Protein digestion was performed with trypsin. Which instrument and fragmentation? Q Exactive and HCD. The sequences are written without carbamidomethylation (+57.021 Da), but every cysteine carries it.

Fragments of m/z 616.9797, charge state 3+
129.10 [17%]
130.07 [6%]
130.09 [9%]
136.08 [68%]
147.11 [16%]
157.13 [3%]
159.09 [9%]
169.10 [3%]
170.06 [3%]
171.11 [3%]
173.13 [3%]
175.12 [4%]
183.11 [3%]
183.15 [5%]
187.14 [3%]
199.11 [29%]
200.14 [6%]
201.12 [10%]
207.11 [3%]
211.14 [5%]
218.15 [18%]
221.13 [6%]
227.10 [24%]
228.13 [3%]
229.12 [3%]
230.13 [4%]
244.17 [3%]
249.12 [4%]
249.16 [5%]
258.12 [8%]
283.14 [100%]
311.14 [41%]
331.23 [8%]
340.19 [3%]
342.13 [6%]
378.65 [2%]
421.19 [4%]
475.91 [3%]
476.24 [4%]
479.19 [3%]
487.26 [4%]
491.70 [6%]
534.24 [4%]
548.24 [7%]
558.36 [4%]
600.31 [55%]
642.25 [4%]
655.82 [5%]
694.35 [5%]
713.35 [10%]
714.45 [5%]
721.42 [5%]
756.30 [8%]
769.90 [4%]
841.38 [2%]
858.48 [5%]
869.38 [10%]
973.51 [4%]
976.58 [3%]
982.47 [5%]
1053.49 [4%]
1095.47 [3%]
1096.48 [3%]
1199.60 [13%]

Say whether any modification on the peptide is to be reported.
No, there is none to report.

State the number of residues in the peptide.
Residues: 15.

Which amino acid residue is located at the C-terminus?
It is lysine (K).

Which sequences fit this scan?
FYLPEPEDHYNIIAK (0.99)

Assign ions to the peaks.
m/z 129.10: y1-H2O
m/z 130.09: y1-NH3
m/z 136.08: Y immonium
m/z 147.11: y1
m/z 183.15: int LP-CO
m/z 199.11: int PE-CO
m/z 200.14: y2-H2O
m/z 201.12: y2-NH3
m/z 211.14: int LP
m/z 218.15: y2
m/z 227.10: int PE
m/z 228.13: int NI
m/z 283.14: a2
m/z 311.14: b2
m/z 331.23: y3
m/z 340.19: int LPE
m/z 342.13: int PED
m/z 475.91: y12+++
m/z 476.24: y12+++ 13C
m/z 479.19: int PEDH
m/z 487.26: y8++
m/z 558.36: y5
m/z 600.31: y10++
m/z 642.25: int PEDHY
m/z 655.82: y11-H2O++
m/z 713.35: y12++
m/z 721.42: y6
m/z 756.30: int PEDHYN
m/z 769.90: y13++
m/z 858.48: y7
m/z 973.51: y8
m/z 1199.60: y10